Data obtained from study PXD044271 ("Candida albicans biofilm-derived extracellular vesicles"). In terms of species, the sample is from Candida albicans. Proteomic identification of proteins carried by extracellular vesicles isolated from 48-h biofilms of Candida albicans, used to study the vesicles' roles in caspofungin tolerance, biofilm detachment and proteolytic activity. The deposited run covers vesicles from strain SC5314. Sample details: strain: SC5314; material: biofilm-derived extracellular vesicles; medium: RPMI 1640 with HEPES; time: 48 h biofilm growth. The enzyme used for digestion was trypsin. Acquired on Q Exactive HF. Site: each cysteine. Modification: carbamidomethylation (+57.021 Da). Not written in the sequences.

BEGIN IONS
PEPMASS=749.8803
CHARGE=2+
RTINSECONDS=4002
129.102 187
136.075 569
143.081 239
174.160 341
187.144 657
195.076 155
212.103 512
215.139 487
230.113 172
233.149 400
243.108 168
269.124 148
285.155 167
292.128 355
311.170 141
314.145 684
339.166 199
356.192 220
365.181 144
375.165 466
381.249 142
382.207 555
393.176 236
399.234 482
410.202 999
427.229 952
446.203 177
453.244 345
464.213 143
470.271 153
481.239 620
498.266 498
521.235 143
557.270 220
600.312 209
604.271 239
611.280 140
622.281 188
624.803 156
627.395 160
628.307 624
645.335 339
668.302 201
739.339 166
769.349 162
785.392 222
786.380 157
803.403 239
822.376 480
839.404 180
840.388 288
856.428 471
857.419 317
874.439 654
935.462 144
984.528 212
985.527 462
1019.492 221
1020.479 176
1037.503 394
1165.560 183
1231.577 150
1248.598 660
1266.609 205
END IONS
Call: AAGNIAFGTAYQTIT
Match confidence: 0.99
Alternatives: -
Precursor mass error: -0.2 ppm
Share of listed intensity explained: 65%
Cleavages seen: 10 of 14
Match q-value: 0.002
Organism: Candida albicans
Observed mass: 1497.746 Da
Cleavage: one end was not made by the enzyme
Order not shown by the fragments: G3-N4, G8-T9, I14-T15
Annotation: y2 233.149 | b2 143.081 | b4 314.145 | b5 427.229 | b6 498.266 | b7 645.335 | b9 803.403 | b10 874.439 | b11 1037.503 | b12 1165.560 | b13 1266.609 | y2-H2O 215.139 | b5-NH3 410.202 | b6-NH3 481.239 | b7-NH3 628.307 | b9-H2O 785.392 | b9-NH3 786.380 | b10-H2O 856.428 | b10-NH3 857.419 | b11-H2O 1019.492 | b11-NH3 1020.479 | b13-H2O 1248.598 | a5 399.234 | a6 470.271 | internal QT-H2O 212.103 | internal QT 230.113 | internal AGN 243.108 | internal GNI 285.155 | internal YQ 292.128 | internal AGNI 356.192 | internal YQT-H2O 375.165 | internal YQT 393.176 | internal TAYQ 464.213 | Imm-Y 136.075